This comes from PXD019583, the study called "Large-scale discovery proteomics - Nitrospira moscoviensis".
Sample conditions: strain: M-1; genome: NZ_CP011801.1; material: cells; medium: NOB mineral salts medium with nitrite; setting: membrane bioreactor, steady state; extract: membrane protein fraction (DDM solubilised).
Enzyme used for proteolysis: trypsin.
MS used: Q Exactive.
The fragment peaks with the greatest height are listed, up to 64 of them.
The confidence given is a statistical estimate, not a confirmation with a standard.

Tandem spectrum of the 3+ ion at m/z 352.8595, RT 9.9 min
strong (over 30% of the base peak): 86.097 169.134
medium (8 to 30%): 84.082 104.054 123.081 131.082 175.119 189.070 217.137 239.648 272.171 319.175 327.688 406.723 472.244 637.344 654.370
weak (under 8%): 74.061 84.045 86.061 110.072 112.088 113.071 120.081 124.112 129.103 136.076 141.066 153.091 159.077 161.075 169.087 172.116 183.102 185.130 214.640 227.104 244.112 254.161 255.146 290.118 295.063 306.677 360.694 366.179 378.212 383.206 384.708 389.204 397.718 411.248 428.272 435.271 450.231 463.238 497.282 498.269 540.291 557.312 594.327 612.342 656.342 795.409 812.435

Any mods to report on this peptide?
No modifications to list.

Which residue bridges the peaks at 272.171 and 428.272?
The peaks are 156.101 apart, matching arginine (R) with residue mass 156.101.

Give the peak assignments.
175.12 y(1) +R | 272.17 y(2) +P | 428.27 y(3) +R | 214.64 y(3)(2+) | 557.31 y(4) +E | 654.37 y(5) +P | 327.69 y(5)(2+) | 378.21 y(6)(2+) +T | 812.44 y(7) +G | 406.72 y(7)(2+) | 472.24 y(8)(2+) +M | 254.16 y(2)-18 | 255.15 y(2)-17 | 411.25 y(3)-17 | 540.29 y(4)-17 | 637.34 y(5)-17 | 319.18 y(5)-17(2+) | 795.41 y(7)-17 | 397.72 y(7)-18(2+) | 463.24 y(8)-18(2+) | 217.14 a(2) | 131.08 internal-GT-28 | 141.07 internal-GT-18 | 159.08 internal-GT | 161.08 internal-MG-28 | 189.07 internal-MG | 227.10 internal-PE | 290.12 internal-MGT | 383.21 internal-PER | 74.06 imm T | 84.05 imm E-18 | 86.10 imm L/I | 104.05 imm M | 112.09 imm R-17

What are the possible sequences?
IMGTPERPR (confidence 99%)